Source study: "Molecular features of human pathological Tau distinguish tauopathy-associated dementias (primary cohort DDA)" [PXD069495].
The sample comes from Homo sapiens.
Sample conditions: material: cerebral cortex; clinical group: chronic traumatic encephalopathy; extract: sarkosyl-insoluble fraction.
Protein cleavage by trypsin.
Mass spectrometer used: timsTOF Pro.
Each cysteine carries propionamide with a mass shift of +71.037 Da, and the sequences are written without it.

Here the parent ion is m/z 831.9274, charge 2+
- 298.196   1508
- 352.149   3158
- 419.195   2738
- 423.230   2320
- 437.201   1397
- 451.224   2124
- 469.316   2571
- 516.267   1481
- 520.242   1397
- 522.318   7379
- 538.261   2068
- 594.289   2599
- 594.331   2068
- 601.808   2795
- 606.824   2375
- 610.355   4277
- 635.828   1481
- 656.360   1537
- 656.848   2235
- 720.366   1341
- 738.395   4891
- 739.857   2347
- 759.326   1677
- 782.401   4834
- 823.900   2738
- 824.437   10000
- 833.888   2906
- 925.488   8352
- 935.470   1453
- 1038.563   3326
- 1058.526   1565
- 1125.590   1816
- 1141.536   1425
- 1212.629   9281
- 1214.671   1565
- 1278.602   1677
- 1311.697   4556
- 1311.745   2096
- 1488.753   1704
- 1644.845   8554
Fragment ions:
ion	m/z
y(4)	522.318
y(7) +SQS	824.437
y(8) +T	925.488
y(9) +L	1038.563
y(10) +S	1125.590
y(11) +S	1212.629
y(11)^2+	606.824
y(12) +V	1311.697
y(12)^2+	656.360
b(3) +TSY	352.149
b(4) +V	451.224
b(5) +S	538.261
b(11)	1141.536
b(12) +H	1278.602
b(14) +PL	1488.753
b(5)-18	520.242
b(7)-18	720.366
internal SYVS	437.201
Shortlist: {"TSYVSSLTSQSHPLR": "secure, 99%"}
Chemical formula: C71H115N21O25 | Mass error: +1.8 ppm | Matched intensity: 52% | Backbone bonds with an ion: 9 of 14 | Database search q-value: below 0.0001 | Protein's organism: Homo sapiens | Precursor neutral mass: 1661.840 Da